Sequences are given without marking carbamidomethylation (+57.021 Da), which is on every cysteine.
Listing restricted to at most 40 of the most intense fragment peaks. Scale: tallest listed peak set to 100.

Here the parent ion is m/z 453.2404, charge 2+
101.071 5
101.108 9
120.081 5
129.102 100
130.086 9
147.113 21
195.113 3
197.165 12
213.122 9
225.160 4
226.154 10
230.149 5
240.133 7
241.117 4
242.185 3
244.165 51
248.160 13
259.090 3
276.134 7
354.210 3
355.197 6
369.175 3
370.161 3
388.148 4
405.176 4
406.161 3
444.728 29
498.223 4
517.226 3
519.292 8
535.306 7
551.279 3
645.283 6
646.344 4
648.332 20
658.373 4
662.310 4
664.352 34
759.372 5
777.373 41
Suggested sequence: KEEFQPK
How sure: 0.99
Calculated monoisotopic mass: 904.4654 Da | Matched intensity: 78% | Backbone bonds with an ion: 5 of 6 | Protein: Plasma membrane-associated cation-binding protein 1 (AXG93_4698s1220, A0A176VJD4) | Location: 46-52 | Measured neutral mass: 904.466 Da | Stretches of unproven order: F4-Q5
Matched peaks:
m/z 101.07: imm. Q
m/z 101.11: a1
m/z 120.08: imm. F
m/z 129.10: y1-18
m/z 130.09: y1-17
m/z 147.11: y1
m/z 226.15: y2-18
m/z 230.15: a2
m/z 240.13: b2-18
m/z 241.12: b2-17
m/z 244.17: y2
m/z 259.09: internal-EE
m/z 276.13: internal-FQ
m/z 355.20: y3-17
m/z 369.18: b3-18
m/z 370.16: b3-17
m/z 388.15: internal-EEF-18
m/z 405.18: internal-EFQ
m/z 406.16: internal-EEF
m/z 444.73: p-17^2
m/z 517.23: b4-17
m/z 519.29: y4
m/z 645.28: b5-17
m/z 648.33: y5
m/z 662.31: b5
m/z 759.37: b6
m/z 777.37: y6

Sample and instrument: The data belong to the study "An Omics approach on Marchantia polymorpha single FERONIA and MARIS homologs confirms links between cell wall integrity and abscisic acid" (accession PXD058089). Source species: Marchantia polymorpha. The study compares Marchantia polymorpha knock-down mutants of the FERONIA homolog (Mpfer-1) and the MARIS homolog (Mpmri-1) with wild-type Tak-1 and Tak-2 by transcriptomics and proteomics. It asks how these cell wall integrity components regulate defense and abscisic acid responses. The sample: run type: fraction series; material: thallus with rhizoids; pooled conditions: Tak-1, Tak-2, Mpfer-1, Mpmri-1; extract: strong cation exchange fractionation; fraction: SCX fraction 7. Protease for the digest: trypsin. MS instrument: Q Exactive Plus | fragmentation: HCD.